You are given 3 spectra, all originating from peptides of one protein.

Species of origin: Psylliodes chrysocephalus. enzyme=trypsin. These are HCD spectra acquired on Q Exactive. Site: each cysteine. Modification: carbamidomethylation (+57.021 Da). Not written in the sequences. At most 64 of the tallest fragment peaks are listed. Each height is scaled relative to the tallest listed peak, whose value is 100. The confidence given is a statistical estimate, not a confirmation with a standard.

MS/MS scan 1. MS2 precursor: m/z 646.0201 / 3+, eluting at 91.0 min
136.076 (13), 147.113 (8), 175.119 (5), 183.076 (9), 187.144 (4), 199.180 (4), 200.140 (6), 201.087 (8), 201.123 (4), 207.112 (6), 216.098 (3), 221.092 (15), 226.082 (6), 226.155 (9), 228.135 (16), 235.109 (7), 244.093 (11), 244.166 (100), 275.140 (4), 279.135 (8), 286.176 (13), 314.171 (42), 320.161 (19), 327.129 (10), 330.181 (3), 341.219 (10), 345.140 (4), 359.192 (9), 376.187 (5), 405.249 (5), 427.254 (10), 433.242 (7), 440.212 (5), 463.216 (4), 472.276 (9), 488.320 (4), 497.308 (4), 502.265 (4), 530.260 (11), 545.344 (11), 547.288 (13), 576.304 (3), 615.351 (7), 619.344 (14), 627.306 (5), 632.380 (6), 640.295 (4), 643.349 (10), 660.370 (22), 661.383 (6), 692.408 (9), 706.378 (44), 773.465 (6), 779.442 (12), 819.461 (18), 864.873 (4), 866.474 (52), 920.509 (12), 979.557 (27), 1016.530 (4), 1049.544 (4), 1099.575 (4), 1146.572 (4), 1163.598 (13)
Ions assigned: {"136.076": "imm(Y)", "147.113": "y1", "200.140": "internal-IN-CO", "201.123": "internal-LS", "207.112": "internal-SF-CO", "216.098": "internal-NE-CO", "221.092": "b2", "226.082": "internal-NE-H2O", "226.155": "y2-H2O", "228.135": "internal-IN", "235.109": "internal-SF", "244.093": "internal-NE", "244.166": "y2", "320.161": "b3", "327.129": "internal-NET-H2O", "341.219": "internal-INL", "345.140": "internal-NET", "359.192": "y3", "376.187": "internal-FID", "405.249": "a4", "433.242": "b4", "463.216": "internal-SFID", "472.276": "y4", "530.260": "b5-NH3", "547.288": "b5", "619.344": "y5", "632.380": "a6", "643.349": "b6-NH3", "660.370": "b6", "706.378": "y6", "819.461": "y7", "920.509": "y8", "1049.544": "y9", "1099.575": "b10-H2O", "1146.572": "y10-NH3", "1163.598": "y10"}
First choice: YGVINLINETLSFIDPK - secure, 99%

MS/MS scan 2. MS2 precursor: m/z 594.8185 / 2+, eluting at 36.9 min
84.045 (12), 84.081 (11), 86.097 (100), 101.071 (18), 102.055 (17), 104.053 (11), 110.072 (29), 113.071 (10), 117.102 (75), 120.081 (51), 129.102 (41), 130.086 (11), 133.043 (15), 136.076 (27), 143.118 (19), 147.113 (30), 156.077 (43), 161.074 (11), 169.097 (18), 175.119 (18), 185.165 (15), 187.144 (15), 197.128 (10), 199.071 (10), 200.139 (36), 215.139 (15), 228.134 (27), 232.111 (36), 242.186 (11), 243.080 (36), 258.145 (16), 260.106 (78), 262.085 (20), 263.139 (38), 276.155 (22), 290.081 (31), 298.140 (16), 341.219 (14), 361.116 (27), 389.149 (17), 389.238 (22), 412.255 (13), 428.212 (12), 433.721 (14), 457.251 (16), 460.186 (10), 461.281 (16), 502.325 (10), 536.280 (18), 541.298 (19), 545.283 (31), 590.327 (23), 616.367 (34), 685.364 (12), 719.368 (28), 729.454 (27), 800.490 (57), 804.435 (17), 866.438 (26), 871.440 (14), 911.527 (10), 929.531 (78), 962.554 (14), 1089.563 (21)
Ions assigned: {"84.045": "imm(E-H2O)", "84.081": "imm(K-NH3)", "86.097": "imm(L/I)", "102.055": "imm(E)", "129.102": "y1-H2O", "130.086": "y1-NH3", "133.043": "imm(C(cam))", "147.113": "y1", "232.111": "a2", "258.145": "y2-H2O", "260.106": "b2", "276.155": "y2", "341.219": "internal-INL", "361.116": "internal-CEA", "389.149": "b3", "389.238": "y3", "412.255": "internal-AINL", "428.212": "internal-EAIN", "460.186": "b4", "502.325": "y4", "536.280": "y9-H2O^2+", "545.283": "y9^2+", "616.367": "y5", "729.454": "y6", "800.490": "y7", "911.527": "y8-H2O", "929.531": "y8", "1089.563": "y9"}
First choice: VCEAINLIEK - secure, 99%
Looks chimeric with: NPTAHLGLIFEEASKR, charge 3, m/z 594.99; its peaks: y1 175.119, y4 461.281, y5 590.327, y6 719.368, b8 804.435, y7 866.438

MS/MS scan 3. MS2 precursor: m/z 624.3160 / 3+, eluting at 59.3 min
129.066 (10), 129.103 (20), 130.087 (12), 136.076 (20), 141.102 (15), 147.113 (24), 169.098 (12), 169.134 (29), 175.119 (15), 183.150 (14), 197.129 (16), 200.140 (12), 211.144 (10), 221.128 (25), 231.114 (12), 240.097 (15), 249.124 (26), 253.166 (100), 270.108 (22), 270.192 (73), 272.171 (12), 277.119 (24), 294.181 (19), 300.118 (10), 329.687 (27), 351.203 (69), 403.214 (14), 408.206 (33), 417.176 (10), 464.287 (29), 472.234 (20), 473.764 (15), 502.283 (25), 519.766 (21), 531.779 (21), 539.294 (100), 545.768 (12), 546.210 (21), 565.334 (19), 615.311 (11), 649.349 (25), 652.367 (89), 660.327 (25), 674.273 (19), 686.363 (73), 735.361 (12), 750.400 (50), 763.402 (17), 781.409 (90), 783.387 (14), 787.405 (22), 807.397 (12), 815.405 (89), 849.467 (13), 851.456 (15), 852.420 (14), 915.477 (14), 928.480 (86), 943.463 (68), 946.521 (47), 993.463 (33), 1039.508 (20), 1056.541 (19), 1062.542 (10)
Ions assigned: {"129.103": "y1-H2O", "130.087": "y1-NH3", "147.113": "y1", "175.119": "b3-H2O^2+", "249.124": "internal-FE-CO", "253.166": "b2-NH3", "270.108": "internal-PGD", "270.192": "b2", "277.119": "internal-FE", "294.181": "y2", "351.203": "y3", "408.206": "b7^2+", "417.176": "internal-PGDF", "464.287": "y4", "472.234": "b8^2+", "519.766": "y9-H2O^2+", "539.294": "b5", "545.768": "b9^2+", "565.334": "y5", "652.367": "y6", "674.273": "internal-PGDFEQ", "686.363": "b6", "763.402": "y7-H2O", "781.409": "y7", "787.405": "a7", "815.405": "b7", "928.480": "y8", "943.463": "b8", "1039.508": "y9-NH3", "1056.541": "y9"}
First choice: IRPGDFEQFESTIGFK - secure, 99%

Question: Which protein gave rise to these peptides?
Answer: Moesin/ezrin/radixin homolog 1 (PSYICH_LOCUS12471, A0A9P0D1A4).